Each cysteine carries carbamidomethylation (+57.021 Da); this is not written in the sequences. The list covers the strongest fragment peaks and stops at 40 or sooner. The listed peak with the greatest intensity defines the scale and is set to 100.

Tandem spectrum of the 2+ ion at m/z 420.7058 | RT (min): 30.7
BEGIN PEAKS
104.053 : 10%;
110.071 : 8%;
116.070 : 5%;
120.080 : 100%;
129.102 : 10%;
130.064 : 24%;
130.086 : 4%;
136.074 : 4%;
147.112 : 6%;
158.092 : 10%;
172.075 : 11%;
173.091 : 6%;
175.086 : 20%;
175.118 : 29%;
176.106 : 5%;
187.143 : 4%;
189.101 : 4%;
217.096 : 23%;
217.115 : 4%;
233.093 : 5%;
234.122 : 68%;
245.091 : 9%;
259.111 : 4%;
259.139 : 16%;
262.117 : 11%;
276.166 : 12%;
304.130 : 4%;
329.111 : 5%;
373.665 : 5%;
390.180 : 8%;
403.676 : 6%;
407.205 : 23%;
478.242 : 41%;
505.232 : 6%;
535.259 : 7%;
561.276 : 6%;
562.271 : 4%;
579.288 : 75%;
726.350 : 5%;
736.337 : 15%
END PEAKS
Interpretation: NFTAMTR 99%
Mods: none | Calculated mass: 839.3960 Da | Precursor mass error: +1.3 ppm | Backbone bonds with an ion: 6 of 6
Assignments: 104.053: immonium M; 120.080: immonium F; 158.092: y1-NH3; 173.091: internal-TA; 175.118: y1; 233.093: internal-MT; 234.122: a2; 245.091: b2-NH3; 259.139: y2-NH3; 262.117: b2; 276.166: y2; 304.130: internal-TAM; 390.180: y3-NH3; 407.205: y3; 478.242: y4; 561.276: y5-H2O; 579.288: y5; 726.350: y6

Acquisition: Proteolysis was carried out with trypsin. Recorded with HCD fragmentation (instrument: Q Exactive).